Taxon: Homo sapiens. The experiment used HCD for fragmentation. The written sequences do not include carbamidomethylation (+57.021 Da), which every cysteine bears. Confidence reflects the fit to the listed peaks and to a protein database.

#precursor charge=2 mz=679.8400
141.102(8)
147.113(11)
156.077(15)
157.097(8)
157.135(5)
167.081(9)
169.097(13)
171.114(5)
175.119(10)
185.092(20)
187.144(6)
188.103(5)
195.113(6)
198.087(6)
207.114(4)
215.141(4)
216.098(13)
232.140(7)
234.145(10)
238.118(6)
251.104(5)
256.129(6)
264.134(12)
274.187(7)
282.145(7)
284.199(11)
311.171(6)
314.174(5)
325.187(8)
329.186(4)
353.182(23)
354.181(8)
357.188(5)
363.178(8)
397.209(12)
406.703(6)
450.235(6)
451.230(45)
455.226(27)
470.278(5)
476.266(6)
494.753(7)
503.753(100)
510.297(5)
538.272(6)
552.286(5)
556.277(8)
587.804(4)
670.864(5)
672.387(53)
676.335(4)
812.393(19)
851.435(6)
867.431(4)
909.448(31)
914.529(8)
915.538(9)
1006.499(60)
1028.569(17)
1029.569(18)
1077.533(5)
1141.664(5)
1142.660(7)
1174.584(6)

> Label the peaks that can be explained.
ion	m/z
y1 +H	156.08
y3 +PT	354.18
y4 +P	451.23
y7 +PYT	812.39
y7 2+	406.70
y8 +P	909.45
y8 2+	455.23
y9 +P	1006.50
y9 2+	503.75
y10 +A	1077.53
y11 +P	1174.58
y11 2+	587.80
b2 +PS	185.09
b3 +P	282.15
b4 +A	353.18
b5 +P	450.24
y9-H2O 2+	494.75
b2-H2O	167.08
b3-H2O	264.13
a2	157.10
a4	325.19
int(PA-CO)	141.10
int(PA)	169.10
int(PP)	195.11
int(SPA-H2O)	238.12
int(SPA)	256.13
int(TPPT)	397.21
int(PPPYT)	556.28

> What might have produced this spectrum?
- PSPAPPPYTPPTH [near certain, 99%]